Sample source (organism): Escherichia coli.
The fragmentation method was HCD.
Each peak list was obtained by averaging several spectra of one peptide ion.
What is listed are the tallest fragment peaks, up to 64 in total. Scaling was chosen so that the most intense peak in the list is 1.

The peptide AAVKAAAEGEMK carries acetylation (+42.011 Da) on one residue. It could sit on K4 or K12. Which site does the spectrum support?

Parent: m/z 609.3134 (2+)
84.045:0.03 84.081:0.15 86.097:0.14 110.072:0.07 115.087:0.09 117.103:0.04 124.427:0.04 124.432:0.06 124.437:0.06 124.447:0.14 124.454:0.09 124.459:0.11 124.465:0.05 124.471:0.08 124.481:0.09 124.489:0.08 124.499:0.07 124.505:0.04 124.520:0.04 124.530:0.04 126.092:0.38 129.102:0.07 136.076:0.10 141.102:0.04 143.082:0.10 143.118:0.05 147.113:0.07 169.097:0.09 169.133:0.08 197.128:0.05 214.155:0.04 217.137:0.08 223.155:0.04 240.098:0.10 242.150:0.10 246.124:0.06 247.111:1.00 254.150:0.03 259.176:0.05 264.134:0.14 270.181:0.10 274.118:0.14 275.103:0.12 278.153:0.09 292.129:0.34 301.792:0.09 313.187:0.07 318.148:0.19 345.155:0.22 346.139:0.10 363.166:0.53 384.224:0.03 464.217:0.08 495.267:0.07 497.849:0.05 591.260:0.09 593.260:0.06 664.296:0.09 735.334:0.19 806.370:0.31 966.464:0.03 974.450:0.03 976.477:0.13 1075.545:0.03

What is seen for y2 at 278.153, y7 at 735.334 and y8 at 806.370 fits K4 and does not fit K12. Localized to K4: AAVK[Acetyl]AAAEGEMK.

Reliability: high
Peaks accounted for: 84.045 (immonium E-H2O) | 84.081 (immonium K-NH3) | 115.087 (a2) | 126.092 (immonium K(ac)-NH3) | 129.102 (y1-H2O) | 143.082 (b2) | 143.118 (immonium K(ac)) | 147.113 (y1) | 214.155 (a3) | 242.150 (b3) | 278.153 (y2) | 313.187 (b7++) | 464.217 (y4) | 593.260 (y5) | 664.296 (y6) | 735.334 (y7) | 806.370 (y8) | 976.477 (y9) | 1075.545 (y10)